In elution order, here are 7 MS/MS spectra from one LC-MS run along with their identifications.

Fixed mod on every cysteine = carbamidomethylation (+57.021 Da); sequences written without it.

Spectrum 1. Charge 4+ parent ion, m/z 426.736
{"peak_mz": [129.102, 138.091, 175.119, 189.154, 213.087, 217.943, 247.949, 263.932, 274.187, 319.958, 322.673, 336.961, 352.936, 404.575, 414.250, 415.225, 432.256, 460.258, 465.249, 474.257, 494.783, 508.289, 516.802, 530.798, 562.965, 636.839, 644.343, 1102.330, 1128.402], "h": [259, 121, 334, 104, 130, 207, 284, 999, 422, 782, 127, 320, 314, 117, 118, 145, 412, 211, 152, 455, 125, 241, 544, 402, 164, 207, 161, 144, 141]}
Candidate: QLYRRETLPDGTVR
Match confidence: 90%
Elemental formula: C73H122N24O23
Intensity explained: 34%
Bond coverage: 5 of 13
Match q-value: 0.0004
Annotation: 175.119 -> y1, 274.187 -> y2, 432.256 -> y4, 644.343 -> y6, 322.673 -> y6²⁺, 474.257 -> b7²⁺, 530.798 -> b8²⁺, 636.839 -> b10²⁺, 414.250 -> y4-H2O, 465.249 -> b7-H2O²⁺

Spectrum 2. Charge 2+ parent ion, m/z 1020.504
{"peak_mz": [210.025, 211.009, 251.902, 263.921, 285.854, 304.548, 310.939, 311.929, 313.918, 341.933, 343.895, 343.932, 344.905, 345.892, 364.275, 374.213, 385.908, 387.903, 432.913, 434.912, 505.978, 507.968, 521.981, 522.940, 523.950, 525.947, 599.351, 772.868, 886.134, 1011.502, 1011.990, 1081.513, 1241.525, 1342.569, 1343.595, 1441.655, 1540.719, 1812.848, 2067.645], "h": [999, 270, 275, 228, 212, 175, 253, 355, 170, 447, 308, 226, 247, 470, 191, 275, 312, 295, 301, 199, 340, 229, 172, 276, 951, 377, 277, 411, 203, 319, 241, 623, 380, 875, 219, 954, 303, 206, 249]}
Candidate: KVSNAVVTCPAYFNDAQR
Match confidence: 90%
Elemental formula: C88H138N26O28S
Intensity explained: 32%
Bond coverage: 7 of 17
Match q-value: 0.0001
Annotation: 374.213 -> y3, 1081.513 -> y9, 1241.525 -> y10, 1342.569 -> y11, 1441.655 -> y12, 1540.719 -> y13, 1812.848 -> y16, 599.351 -> b6, 1011.502 -> prec-H2O²⁺, 1011.990 -> prec-NH3²⁺

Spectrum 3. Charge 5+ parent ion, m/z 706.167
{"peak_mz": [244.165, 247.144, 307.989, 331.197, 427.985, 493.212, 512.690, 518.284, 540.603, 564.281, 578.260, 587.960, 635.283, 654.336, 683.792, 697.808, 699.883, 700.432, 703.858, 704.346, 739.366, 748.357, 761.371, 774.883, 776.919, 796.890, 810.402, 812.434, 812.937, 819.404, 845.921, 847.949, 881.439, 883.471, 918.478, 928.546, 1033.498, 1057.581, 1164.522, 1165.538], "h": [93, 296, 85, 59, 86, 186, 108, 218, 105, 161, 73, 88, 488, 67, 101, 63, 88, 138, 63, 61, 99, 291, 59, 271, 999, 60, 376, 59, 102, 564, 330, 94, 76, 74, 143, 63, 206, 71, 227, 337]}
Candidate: GLGGGGGGVTM[+15.9949]PAHAVAAAAAAAAAPGAAAQEEVPKAEKK
Match confidence: 90%
Elemental formula: C150H248N46O50S
Intensity explained: 48%
Bond coverage: 13 of 39
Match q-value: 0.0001
Annotation: 700.432 -> y6, 928.546 -> y8, 1057.581 -> y9, 699.883 -> y13²⁺, 776.919 -> y15²⁺, 518.284 -> y15³⁺, 812.434 -> y16²⁺, 847.949 -> y17²⁺, 883.471 -> y18²⁺, 1165.538 -> b14, 739.366 -> b18²⁺, 774.883 -> b19²⁺, 810.402 -> b20²⁺, 845.921 -> b21²⁺, 881.439 -> b22²⁺, 812.937 -> y16²⁺ 13C

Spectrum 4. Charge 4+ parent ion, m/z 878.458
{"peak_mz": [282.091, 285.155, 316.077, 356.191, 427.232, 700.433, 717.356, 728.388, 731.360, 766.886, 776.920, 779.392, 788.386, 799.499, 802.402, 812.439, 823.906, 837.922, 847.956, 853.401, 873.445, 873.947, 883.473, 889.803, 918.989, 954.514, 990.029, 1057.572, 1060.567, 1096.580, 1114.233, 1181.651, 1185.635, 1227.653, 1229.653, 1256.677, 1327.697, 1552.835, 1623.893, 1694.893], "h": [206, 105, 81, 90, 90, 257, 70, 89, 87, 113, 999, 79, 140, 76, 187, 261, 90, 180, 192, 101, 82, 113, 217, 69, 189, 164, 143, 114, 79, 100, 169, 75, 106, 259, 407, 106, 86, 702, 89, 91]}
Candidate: GLGGGGGGVTMPAHAVAAAAAAAAAPGAAAQEEVPKAEKK
Match confidence: 99%
Elemental formula: C150H248N46O49S
Intensity explained: 75%
Bond coverage: 20 of 39
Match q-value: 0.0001
Annotation: 700.433 -> y6, 799.499 -> y7, 1057.572 -> y9, 1185.635 -> y10, 1256.677 -> y11, 1327.697 -> y12, 728.388 -> y14²⁺, 1552.835 -> y15, 776.920 -> y15²⁺, 1623.893 -> y16, 812.439 -> y16²⁺, 1694.893 -> y17, 847.956 -> y17²⁺, 883.473 -> y18²⁺, 918.989 -> y19²⁺, 954.514 -> y20²⁺, 990.029 -> y21²⁺, 1096.580 -> y24²⁺, 1181.651 -> y26²⁺, 889.803 -> y29³⁺, 1114.233 -> y38³⁺, 285.155 -> b4, 731.360 -> b18²⁺, 766.886 -> b19²⁺, 802.402 -> b20²⁺, 837.922 -> b21²⁺, 873.445 -> b22²⁺, 873.947 -> prec-H2O⁴⁺

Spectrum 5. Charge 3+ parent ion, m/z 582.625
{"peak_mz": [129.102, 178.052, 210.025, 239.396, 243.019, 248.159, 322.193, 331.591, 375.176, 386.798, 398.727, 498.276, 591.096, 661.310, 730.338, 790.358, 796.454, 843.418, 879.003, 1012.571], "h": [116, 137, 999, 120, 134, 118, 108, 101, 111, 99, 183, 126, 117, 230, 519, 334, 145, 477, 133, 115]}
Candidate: TRDELDLLEEVEER
Match confidence: 90%
Elemental formula: C72H120N20O30
Intensity explained: 35%
Bond coverage: 4 of 13
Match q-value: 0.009
Annotation: 661.310 -> y5, 790.358 -> y6, 730.338 -> b6, 843.418 -> b7

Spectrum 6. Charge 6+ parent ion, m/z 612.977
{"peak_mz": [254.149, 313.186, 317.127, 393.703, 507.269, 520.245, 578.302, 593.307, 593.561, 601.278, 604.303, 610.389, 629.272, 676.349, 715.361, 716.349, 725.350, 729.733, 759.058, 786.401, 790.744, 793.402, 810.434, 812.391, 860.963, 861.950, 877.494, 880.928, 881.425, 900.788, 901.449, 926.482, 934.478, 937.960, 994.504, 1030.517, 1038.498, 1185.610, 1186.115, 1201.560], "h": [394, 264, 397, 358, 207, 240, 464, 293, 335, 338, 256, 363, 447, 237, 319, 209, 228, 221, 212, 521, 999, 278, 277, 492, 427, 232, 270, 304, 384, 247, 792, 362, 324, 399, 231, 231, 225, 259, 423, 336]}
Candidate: GTLGGTCLNVGCIPSKALLHATHLYHDAHANFAR
Match confidence: 90%
Elemental formula: C160H250N50O46S2
Intensity explained: 56%
Bond coverage: 10 of 33
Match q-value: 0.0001
Annotation: 507.269 -> y4, 578.302 -> y5, 715.361 -> y6, 786.401 -> y7, 393.703 -> y7²⁺, 1038.498 -> y9, 1201.560 -> y10, 601.278 -> y10²⁺, 812.391 -> y14²⁺, 880.928 -> y15²⁺, 1185.610 -> y21²⁺, 790.744 -> y21³⁺, 900.788 -> y24³⁺, 254.149 -> b3-H2O, 629.272 -> b7-H2O, 313.186 -> int(PSK), 317.127 -> int(VGC), 610.389 -> int(PSKALL), 881.425 -> y15²⁺ 13C, 1186.115 -> y21²⁺ 13C

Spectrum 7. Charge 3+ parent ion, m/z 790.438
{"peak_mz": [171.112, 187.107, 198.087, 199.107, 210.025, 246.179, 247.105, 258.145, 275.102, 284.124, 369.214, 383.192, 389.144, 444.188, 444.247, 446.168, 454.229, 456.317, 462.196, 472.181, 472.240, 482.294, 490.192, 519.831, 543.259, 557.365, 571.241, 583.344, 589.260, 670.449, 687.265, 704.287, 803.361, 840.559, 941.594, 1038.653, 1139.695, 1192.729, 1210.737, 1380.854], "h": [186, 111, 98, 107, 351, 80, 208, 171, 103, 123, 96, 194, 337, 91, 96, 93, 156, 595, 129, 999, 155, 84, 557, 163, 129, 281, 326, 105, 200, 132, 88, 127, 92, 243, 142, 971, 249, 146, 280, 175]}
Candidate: [-17.0265]-QYNTVDVSVAVATPTGLITPIVK
Match confidence: 99%
Elemental formula: C108H177N25O34
Intensity explained: 80%
Bond coverage: 16 of 22
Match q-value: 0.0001
Annotation: 246.179 -> y2, 456.317 -> y4, 557.365 -> y5, 670.449 -> y6, 840.559 -> y8, 941.594 -> y9, 1038.653 -> y10, 519.831 -> y10²⁺, 1139.695 -> y11, 1210.737 -> y12, 1380.854 -> y14, 275.102 -> b2, 389.144 -> b3, 490.192 -> b4, 589.260 -> b5, 704.287 -> b6, 803.361 -> b7, 1192.729 -> y12-H2O, 472.181 -> b4-H2O, 687.265 -> b6-NH3, 247.105 -> a2, 462.196 -> a4, 171.112 -> int(VA), 187.107 -> int(VS), 199.107 -> int(TP), 258.145 -> int(SVA), 369.214 -> int(VATP), 482.294 -> int(PTGLI), 583.344 -> int(PTGLIT)

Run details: The study covers Leishmania tarentolae and Trypanosoma cruzi cruzi. Proteins were proteolysed with trypsin. Recorded on Q Exactive.